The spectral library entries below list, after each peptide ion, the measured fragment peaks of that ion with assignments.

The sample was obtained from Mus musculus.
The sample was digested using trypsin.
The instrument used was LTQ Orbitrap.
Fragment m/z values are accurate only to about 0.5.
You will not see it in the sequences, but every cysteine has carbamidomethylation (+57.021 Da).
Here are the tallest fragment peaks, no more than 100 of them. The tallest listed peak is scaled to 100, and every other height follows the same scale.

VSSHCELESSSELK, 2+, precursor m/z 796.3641
260.24 3 y2
365.26 3
371.44 2
389.38 2 y3
411.01 3
476.43 4 y4
480.37 2
504.27 2
553.35 3
563.48 5
571.22 7 b5
583.44 5
627.28 2
632.21 3
641.18 2
649.91 3
650.54 30 y6
651.40 4 y6 iso1
654.19 4
657.85 3
659.83 49 y11^2
660.51 5
664.82 6
672.48 3
676.97 6
682.27 5 b6-H2O
683.43 4
685.77 5
686.60 3
694.51 23 y12-H2O^2
696.73 2
700.42 11 b6
703.31 47 y12^2
703.94 13
708.59 2
714.39 3
720.02 3
724.55 2
729.51 6
732.37 2
735.58 2
736.41 2
737.99 10 y13-H2O^2
741.73 3
746.97 20 y13^2
747.60 3
748.76 3
750.77 2
751.95 8
753.45 18
756.59 2
760.40 2
761.45 7 y7-H2O
763.46 4
765.22 2
766.77 2
767.64 2
769.49 8
772.29 2
774.87 3
778.50 45
779.44 45 y7
781.58 5
784.71 6
786.69 8
787.54 100 prec-H2O^2
813.38 5 b7
843.45 3
892.39 17 y8
893.70 2
924.34 5 b8-H2O
939.51 5
942.47 18 b8
955.38 3
999.26 2
1003.61 5
1010.48 2
1011.55 4
1021.48 26 y9
1022.61 5 y9 iso1
1029.46 10 b9
1098.44 4 b10-H2O
1116.43 5 b10
1146.42 4
1163.71 2
1164.55 5 y10-NH3
1181.50 47 y10
1182.49 11 y10 iso1
1295.69 3
1313.59 6
1314.68 9 b12-H2O
1315.64 4 b12-H2O iso1
1332.54 18 b12
1333.65 2 b12 iso1
1366.47 2
1384.64 9
1405.92 2
1417.70 2
1445.59 14 b13
1463.78 2
Conf.: 99%

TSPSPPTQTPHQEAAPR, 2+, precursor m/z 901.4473
414.15 1
507.16 1
525.10 1
544.23 1
665.19 1
671.23 2
685.32 1
693.81 2
706.32 8 y13-H2O^2
707.34 1
715.48 100 y13^2
716.31 13
739.11 1
759.24 1
764.12 3
765.19 1
796.16 1
797.48 1
798.59 9 y15-H2O^2
807.51 41 y15^2
808.51 5
829.33 3
838.24 1
856.62 1
862.21 2
863.35 1
865.62 3
870.22 7
871.04 6
874.66 3
879.24 7 b9-H2O
880.11 8 b9-NH3
883.48 15
884.62 7
888.07 1
888.69 3
892.36 3 prec-H2O^2
893.31 1
934.18 2
990.29 1
1006.29 7 y9
1007.21 3 y9 iso1
1057.90 1
1159.47 1
1234.94 1
1332.47 3 y12
1333.41 2 y12 iso1
1388.28 2
1389.76 1
1429.65 4 y13
1430.60 3 y13 iso1
1459.48 2 b14
1516.68 2
1530.32 4 b15
1531.62 3
Conf.: 99%